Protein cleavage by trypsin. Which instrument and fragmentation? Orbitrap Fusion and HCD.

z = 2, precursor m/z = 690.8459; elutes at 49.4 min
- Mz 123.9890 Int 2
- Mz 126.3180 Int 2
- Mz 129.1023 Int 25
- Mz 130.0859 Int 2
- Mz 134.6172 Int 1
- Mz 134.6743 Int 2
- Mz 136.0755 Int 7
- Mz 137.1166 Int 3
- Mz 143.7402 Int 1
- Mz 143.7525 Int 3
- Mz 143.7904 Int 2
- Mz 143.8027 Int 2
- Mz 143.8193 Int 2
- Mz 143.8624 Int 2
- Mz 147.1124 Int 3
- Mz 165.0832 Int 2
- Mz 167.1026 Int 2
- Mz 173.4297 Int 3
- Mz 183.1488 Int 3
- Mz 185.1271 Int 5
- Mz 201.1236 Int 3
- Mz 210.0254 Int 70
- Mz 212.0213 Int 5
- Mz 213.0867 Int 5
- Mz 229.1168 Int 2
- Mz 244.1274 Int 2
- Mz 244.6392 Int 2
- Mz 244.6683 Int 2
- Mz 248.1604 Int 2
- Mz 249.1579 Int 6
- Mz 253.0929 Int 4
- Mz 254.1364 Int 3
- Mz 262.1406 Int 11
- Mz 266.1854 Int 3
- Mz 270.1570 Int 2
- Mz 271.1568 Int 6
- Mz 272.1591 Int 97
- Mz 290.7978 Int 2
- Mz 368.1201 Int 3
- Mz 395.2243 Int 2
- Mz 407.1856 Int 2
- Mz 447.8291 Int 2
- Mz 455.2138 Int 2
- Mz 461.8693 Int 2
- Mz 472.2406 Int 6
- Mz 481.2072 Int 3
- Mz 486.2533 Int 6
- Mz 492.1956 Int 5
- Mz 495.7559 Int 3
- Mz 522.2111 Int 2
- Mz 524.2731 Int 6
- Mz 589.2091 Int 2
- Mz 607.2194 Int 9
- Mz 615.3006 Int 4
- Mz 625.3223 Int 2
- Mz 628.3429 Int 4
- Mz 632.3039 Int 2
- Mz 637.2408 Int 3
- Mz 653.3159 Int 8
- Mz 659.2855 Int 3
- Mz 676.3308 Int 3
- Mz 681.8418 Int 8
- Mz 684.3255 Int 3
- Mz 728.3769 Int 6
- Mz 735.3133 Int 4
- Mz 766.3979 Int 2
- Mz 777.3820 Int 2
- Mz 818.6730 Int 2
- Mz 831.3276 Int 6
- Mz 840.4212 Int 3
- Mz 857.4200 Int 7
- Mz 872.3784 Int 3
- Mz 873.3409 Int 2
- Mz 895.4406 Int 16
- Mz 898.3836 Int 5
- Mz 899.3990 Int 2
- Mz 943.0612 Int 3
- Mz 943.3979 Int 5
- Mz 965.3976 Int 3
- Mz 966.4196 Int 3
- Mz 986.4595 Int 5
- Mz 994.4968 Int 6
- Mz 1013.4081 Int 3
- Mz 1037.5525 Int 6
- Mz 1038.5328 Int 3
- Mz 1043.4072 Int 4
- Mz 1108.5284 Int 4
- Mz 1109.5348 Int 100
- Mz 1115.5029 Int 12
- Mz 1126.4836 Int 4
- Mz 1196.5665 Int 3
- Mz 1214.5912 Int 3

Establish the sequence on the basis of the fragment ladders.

The precursor appears at m/z 690.8459 with charge 2+; its neutral mass is 1379.677 Da.

y ions, from the C-terminus, starting at water plus a proton (19.018):
y1 185.1271: +166.1093 = R(+10.01)
y2 272.1591: +87.0320 = S
y4 486.2533: +214.0942 = possibly D + V (order not shown)
y5 615.3006: +129.0473 = E
y6 728.3769: +113.0763 = L/I
y7 857.4200: +129.0431 = E
y8 986.4595: +129.0395 = E
y9 1115.5029: +129.0434 = E
Subtract the last y ion from the whole peptide (MH+): 265.18 = a gap that this step does not resolve

b ions: N-terminus first, starting mass one proton (1.007):
b(n) 266.1854: +265.1781 = a gap that this step does not resolve
b(n) 395.2243: +129.0389 = E
b(n) 524.2731: +129.0488 = E
b(n) 653.3159: +129.0428 = E
b(n) 766.3979: +113.0820 = L/I
b(n) 895.4406: +129.0427 = E
b(n) 994.4968: +99.0562 = V
b(n) 1109.5348: +115.0380 = D
b(n) 1196.5665: +87.0317 = S
The whole peptide (MH+ - H2O) lies 166.11 above the last b ion, matching R(+10.01)

Result: <265.1781>EEELEVDSR[Label:13C(6)15N(4)], incomplete where a mass is shown. L = Leu or Ile.

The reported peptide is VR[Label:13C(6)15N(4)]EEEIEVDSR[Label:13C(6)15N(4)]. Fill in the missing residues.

265.1781: VR[Label:13C(6)15N(4)], 265.178 by calculation
Calculated mass 1379.680 Da; observed 1379.677 Da.

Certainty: secure
Explained peaks:
m/z 185.1271: y1
m/z 272.1591: y2
m/z 486.2533: y4
m/z 615.3006: y5
m/z 728.3769: y6
m/z 857.4200: y7
m/z 986.4595: y8
m/z 1115.5029: y9
m/z 266.1854: b2
m/z 395.2243: b3
m/z 524.2731: b4
m/z 653.3159: b5
m/z 766.3979: b6
m/z 895.4406: b7
m/z 994.4968: b8
m/z 1109.5348: b9
m/z 1196.5665: b10
m/z 632.3039: y10-H2O++
m/z 249.1579: b2-NH3
m/z 625.3223: a5
m/z 681.8418: parent-H2O++
m/z 201.1236: int(EV-CO)
m/z 229.1168: int(EV)